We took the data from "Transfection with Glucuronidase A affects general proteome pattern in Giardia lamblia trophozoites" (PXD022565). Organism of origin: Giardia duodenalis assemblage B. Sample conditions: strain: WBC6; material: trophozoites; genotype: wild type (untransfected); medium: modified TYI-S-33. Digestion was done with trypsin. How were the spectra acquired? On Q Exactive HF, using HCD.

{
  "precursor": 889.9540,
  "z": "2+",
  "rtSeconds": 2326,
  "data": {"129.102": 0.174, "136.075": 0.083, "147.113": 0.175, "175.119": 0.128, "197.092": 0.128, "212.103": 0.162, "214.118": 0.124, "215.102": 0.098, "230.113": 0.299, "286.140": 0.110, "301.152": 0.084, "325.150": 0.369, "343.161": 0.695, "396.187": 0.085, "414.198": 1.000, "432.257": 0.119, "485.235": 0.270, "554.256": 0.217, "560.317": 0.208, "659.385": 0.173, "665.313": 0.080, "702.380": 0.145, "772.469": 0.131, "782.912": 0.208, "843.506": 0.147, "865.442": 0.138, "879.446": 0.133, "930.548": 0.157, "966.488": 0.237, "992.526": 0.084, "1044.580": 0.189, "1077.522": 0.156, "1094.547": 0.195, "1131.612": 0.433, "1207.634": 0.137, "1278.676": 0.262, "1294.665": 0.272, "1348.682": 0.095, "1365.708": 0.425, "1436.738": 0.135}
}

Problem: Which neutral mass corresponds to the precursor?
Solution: It is 1777.893 Da, since (m/z − 1.00728) × 2 gives that value.

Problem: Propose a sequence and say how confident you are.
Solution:
  [Acetyl]-ATQAASLQTYNNDLVK | 99%

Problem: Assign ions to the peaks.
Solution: 129.10 y1-H2O+; 136.08 Imm-Y; 147.11 y1+; 197.09 b2-H2O+; 212.10 internal TQ-H2O; 215.10 b2+; 230.11 internal TQ; 301.15 internal TQA; 325.15 b3-H2O+; 343.16 b3+; 396.19 b4-H2O+; 414.20 b4+; 485.24 b5+; 554.26 b6-H2O+; 702.38 y6+; 865.44 y7+; 966.49 y8+; 1077.52 b10+; 1094.55 y9+; 1207.63 y10+; 1294.67 y11+; 1348.68 y12-NH3+; 1365.71 y12+; 1436.74 y13+

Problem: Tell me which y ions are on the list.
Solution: y1, y6, y7, y8, y9, y10, y11, y12 and y13.

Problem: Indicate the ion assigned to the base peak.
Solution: m/z 414.198 corresponds to b4+, i.e. the first 4 residues (ATQA), charge 1+.

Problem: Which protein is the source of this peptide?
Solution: Sjogrens syndrome nuclear autoantigen 1-like protein (QR46_3125, A0A132NS29), residues 6 to 21.